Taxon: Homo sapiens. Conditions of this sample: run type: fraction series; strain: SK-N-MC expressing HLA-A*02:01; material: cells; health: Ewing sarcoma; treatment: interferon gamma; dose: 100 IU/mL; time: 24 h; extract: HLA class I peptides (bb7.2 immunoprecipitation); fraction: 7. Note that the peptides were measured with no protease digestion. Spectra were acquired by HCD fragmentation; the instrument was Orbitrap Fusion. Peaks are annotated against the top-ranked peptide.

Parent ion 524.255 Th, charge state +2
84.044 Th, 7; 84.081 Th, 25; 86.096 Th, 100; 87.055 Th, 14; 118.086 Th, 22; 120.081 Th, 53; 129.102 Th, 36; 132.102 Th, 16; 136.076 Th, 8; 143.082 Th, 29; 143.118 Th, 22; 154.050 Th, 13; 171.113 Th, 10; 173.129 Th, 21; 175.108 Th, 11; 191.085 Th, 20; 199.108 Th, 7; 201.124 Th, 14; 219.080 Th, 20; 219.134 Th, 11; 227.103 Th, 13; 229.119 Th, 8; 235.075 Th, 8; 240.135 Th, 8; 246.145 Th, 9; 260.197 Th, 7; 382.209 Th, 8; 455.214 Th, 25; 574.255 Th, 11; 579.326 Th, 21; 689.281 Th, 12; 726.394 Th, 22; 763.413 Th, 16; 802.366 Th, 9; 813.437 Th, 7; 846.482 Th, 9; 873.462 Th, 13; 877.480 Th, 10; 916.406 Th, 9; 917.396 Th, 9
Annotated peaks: immonium E-H2O (84.044), immonium L/I (86.096), immonium N (87.055), y1 (132.102), y2-NH3 (229.119), b2 (235.075), y2 (246.145), internal PEID (455.214), b5 (574.255), b6 (689.281), b7 (802.366), y7 (813.437), b8 (916.406)
Best hit: SM(+15.99)PEIDLNL, high, 99%
Modifications: oxidation on M2
Formula: C44H74N10O17S
Theoretical neutral mass: 1046.4954 Da
Intensity explained: 34%
Bond coverage: 5 of 8
Source protein: Neuroblast differentiation-associated protein AHNAK (AHNAK, Q09666)
Taxon: Homo sapiens
Measured neutral mass: 1046.495 Da